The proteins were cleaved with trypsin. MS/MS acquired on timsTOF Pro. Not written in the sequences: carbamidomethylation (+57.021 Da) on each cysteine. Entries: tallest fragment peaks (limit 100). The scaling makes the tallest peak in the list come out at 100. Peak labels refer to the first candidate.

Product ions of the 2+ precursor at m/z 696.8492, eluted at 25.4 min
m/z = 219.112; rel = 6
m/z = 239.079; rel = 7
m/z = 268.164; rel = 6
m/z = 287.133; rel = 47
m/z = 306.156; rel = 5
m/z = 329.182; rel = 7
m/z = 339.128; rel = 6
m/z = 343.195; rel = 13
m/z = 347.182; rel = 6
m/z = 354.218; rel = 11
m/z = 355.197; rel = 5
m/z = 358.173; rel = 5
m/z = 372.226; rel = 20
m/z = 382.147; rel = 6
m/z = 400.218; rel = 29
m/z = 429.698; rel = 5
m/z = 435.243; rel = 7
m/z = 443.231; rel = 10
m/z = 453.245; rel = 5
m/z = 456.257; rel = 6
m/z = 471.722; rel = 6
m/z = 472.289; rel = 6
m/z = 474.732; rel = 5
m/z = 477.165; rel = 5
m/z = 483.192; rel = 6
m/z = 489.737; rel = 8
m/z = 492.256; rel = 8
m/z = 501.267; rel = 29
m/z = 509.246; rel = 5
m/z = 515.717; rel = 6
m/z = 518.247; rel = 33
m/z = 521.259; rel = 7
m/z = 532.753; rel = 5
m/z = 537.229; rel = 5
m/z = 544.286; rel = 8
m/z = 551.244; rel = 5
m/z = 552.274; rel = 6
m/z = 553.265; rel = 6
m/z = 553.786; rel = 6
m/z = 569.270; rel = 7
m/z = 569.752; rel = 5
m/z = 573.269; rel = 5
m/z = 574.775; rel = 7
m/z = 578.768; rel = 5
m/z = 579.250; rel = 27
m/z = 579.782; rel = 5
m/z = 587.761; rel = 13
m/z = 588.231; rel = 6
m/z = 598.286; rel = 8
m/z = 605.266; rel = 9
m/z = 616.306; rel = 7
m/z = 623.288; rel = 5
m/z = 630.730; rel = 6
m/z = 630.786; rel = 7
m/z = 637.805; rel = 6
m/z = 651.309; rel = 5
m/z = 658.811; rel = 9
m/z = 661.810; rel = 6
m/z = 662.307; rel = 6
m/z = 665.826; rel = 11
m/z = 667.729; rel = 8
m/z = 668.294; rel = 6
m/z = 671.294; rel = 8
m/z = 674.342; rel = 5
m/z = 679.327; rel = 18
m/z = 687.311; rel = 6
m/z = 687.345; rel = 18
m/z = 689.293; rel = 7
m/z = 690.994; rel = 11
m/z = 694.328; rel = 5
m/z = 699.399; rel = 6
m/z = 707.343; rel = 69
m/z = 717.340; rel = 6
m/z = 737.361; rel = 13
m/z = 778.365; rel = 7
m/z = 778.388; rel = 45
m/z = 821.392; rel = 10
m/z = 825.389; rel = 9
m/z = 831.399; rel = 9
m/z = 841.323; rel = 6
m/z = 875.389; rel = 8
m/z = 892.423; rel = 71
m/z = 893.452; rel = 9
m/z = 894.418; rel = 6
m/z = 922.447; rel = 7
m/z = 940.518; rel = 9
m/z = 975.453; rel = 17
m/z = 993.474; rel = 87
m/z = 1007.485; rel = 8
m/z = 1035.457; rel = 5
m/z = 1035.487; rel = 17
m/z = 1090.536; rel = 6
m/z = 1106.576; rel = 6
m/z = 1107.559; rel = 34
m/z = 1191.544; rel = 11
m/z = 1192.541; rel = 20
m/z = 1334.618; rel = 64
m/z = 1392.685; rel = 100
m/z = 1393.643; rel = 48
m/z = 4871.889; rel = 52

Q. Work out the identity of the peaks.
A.
m/z 443.231: y4
m/z 544.286: y5 +T
m/z 707.343: y6 +Y
m/z 778.388: y7 +A
m/z 892.423: y8 +N
m/z 993.474: y9 +T
m/z 1106.576: y10 +I
m/z 553.786: y10 2+
m/z 287.133: b4
m/z 400.218: b5 +I
m/z 501.267: b6 +T
m/z 875.389: y8-NH3
m/z 975.453: y9-H2O
m/z 637.805: y13-NH3 2+
m/z 598.286: b7-NH3
m/z 831.399: b9-H2O
m/z 372.226: a5
m/z 1392.685: p
m/z 329.182: ITN internal
m/z 343.195: GAIT internal

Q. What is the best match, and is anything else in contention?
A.
1. TGGAITNAYTNGPR - 0.99

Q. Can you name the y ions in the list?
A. y4, y5, y6, y7, y8, y9 and y10.

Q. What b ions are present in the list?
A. b4, b5 and b6.